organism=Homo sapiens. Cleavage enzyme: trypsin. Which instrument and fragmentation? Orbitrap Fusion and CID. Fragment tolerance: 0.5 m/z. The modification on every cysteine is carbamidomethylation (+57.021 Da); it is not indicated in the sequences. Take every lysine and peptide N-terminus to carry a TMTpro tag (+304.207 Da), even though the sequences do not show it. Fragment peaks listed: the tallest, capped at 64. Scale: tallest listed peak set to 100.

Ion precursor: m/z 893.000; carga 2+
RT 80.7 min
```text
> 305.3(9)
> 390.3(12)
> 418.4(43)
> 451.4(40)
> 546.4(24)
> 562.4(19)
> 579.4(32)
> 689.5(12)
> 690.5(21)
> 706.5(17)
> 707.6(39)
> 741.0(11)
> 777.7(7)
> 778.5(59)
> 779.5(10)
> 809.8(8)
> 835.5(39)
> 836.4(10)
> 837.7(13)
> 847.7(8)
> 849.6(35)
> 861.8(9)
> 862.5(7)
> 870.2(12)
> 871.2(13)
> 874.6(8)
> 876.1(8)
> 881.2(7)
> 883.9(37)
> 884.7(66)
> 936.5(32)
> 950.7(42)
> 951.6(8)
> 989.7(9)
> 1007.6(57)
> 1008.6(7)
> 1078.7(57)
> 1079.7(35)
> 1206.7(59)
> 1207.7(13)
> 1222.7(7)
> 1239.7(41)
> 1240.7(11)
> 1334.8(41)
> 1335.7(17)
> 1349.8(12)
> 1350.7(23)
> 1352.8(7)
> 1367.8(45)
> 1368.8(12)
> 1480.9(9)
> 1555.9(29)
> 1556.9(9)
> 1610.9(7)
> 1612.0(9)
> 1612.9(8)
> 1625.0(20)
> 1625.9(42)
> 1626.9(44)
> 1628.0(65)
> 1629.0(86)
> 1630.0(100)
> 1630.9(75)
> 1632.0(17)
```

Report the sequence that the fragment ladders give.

In neutral form, the 2+ precursor at m/z 893.000 has a mass of 1783.985 Da.

Starting from water plus a proton (19.018), the y series reads from the C-terminus:
y1 451.4: +432.4 = K(+304.21)
y2 579.4: +128.0 = Q
y3 707.6: +128.2 = Q
y4 778.5: +70.9 = A
y5 849.6: +71.1 = A
y6 950.7: +101.1 = T
y7 1079.7: +129.0 = E
y8 1239.7: +160.0 = C(+57.02)
y9 1367.8: +128.1 = Q
What remains between the final y ion and the whole peptide (MH+)? 417.2 = L/I with the terminal +304.21

b series, N-terminal end first, starting from the mass of a proton (1.007):
b1 418.4: +417.4 = L/I with the terminal +304.21
b2 546.4: +128.0 = Q
b3 706.5: +160.1 = C(+57.02)
b4 835.5: +129.0 = E
b5 936.5: +101.0 = T
b6 1007.6: +71.1 = A
b7 1078.7: +71.1 = A
b8 1206.7: +128.0 = Q
b9 1334.8: +128.1 = Q
MH+ minus water minus the last b ion: 432.2 = K(+304.21)

Match: LQCETAAQQK, calculated mass 1783.975 Da. Note that the steps do not separate L from I.

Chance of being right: 99%
Peaks accounted for: {"b8": 1206.7, "y4": 778.5, "b7": 1078.7, "b6": 1007.6, "y9": 1367.8, "b1": 418.4, "y6": 950.7, "y8": 1239.7, "b9": 1334.8, "y1": 451.4, "b4": 835.5, "y3": 707.6, "parent-H2O++": 883.9, "y5": 849.6, "y7": 1079.7, "y2": 579.4, "b5": 936.5, "b2": 546.4, "y9-NH3": 1350.7, "y3-NH3": 690.5, "y2-NH3": 562.4, "b9 isotope": 1335.7, "b3": 706.5, "b8 isotope": 1207.7, "a1": 390.3, "y3-H2O or b3-NH3": 689.5, "y9 isotope": 1368.8, "y9-H2O": 1349.8, "y8 isotope": 1240.7, "y4 isotope": 779.5, "b4 isotope": 836.4, "b6-H2O": 989.7, "y6 isotope": 951.6, "b6 isotope": 1008.6, "y8-NH3": 1222.7}